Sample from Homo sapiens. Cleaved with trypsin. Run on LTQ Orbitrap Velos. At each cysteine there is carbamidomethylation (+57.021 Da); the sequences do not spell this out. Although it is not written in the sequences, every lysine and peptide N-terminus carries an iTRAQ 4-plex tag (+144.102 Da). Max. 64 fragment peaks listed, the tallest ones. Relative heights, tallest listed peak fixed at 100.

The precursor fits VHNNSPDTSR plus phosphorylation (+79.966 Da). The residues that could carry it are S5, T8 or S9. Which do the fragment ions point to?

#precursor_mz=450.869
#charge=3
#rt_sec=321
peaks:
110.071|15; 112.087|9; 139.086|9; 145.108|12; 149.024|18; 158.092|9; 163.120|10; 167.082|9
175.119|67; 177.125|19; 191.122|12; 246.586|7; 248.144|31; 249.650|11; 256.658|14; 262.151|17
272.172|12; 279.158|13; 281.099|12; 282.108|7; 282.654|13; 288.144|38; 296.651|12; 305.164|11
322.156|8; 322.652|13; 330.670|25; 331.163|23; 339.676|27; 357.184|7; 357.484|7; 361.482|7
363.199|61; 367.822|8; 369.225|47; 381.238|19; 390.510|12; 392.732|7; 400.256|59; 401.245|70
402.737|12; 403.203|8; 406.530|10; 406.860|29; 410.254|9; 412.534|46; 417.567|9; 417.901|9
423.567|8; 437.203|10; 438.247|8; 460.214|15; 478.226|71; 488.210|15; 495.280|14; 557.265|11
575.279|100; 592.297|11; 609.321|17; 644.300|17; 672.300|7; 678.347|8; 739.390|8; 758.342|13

On the basis of y3 at 363.199, y4 at 478.226 and y5 at 575.279, the site that fits is S5, not T8. There is a fit between y3 at 363.199, y4 at 478.226 and y5 at 575.279 and S5, and none between y3 at 363.199, y4 at 478.226 and y5 at 575.279 and S9. It is on S5, making the peptide VHNNS(ph)PDTSR.

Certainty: 99%
Annotated peaks:
575.279,y5
478.226,y4
175.119,y1
363.199,y3
288.144,y5²⁺
248.144,b3²⁺
339.676,b5-H3PO4²⁺
381.238,b2
644.300,y6-H3PO4
609.321,b4
262.151,y2
110.071,imm H
460.214,y4-H2O
495.280,b3
758.342,y7-H3PO4
322.652,y6-H3PO4²⁺
191.122,b2²⁺
145.108,tag ion
296.651,b4-NH3²⁺
592.297,b4-NH3
305.164,b4²⁺
557.265,y5-H2O
112.087,imm R-NH3
158.092,y1-NH3
678.347,b5-H3PO4